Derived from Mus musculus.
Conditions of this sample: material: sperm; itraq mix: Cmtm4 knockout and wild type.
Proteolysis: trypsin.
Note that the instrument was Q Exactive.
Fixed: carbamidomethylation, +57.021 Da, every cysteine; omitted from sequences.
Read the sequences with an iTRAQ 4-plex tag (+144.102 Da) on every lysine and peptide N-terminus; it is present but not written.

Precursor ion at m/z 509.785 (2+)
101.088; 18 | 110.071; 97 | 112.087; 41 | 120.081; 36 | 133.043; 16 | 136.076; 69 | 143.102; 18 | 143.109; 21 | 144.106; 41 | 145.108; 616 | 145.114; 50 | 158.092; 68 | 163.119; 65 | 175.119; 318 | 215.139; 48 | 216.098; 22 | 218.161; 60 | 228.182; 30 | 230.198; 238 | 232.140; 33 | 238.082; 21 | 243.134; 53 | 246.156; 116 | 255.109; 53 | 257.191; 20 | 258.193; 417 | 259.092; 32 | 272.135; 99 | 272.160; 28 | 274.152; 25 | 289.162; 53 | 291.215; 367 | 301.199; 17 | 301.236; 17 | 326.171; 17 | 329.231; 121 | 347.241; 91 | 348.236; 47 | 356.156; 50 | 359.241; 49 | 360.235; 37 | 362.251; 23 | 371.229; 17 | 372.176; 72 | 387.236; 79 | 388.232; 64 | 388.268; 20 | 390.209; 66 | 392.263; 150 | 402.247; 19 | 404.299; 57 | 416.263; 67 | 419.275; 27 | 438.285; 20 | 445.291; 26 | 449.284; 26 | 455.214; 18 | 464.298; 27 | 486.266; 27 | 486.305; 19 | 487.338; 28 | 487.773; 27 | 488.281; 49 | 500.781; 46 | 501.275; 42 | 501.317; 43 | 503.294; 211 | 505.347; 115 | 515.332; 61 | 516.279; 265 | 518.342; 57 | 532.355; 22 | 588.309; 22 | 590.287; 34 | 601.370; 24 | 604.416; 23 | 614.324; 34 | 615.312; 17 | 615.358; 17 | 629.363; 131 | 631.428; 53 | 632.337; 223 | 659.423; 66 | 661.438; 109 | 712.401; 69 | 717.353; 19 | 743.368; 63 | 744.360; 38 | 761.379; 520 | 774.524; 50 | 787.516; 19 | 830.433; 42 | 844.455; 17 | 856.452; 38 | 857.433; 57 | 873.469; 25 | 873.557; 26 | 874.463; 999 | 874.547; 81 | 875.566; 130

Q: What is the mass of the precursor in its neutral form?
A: Take the m/z, subtract 1.00728, multiply what remains by 2, and you get 1017.555 Da.

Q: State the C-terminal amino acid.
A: Arginine, R.

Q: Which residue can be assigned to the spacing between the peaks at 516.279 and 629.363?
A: The spacing of 113.084 matches leucine or isoleucine (L/I), whose residue mass is 113.084.

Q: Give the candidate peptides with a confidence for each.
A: LEELTNR, 0.99

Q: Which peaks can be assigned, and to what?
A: 175.119 = y1 +R, 289.162 = y2 +N, 390.209 = y3 +T, 503.294 = y4 +L, 632.337 = y5 +E, 761.379 = y6 +E, 258.193 = b1 +L, 387.236 = b2 +E, 516.279 = b3 +E, 629.363 = b4 +L, 844.455 = b6 +TN, 158.092 = y1-NH3, 272.135 = y2-NH3, 486.266 = y4-NH3, 614.324 = y5-H2O, 615.312 = y5-NH3, 743.368 = y6-H2O, 744.360 = y6-NH3, 712.401 = b5-H2O, 230.198 = a1, 359.241 = a2, 488.281 = a3, 601.370 = a4, 500.781 = parent-H2O++, 501.275 = parent-NH3++, 372.176 = internal EEL, 112.087 = imm. R-NH3, 145.108 = intact tag

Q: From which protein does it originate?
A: Coiled-coil domain-containing protein 6 (Ccdc6, D3YZP9), residues 49 to 55.

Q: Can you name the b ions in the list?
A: b1, b2, b3, b4 and b6.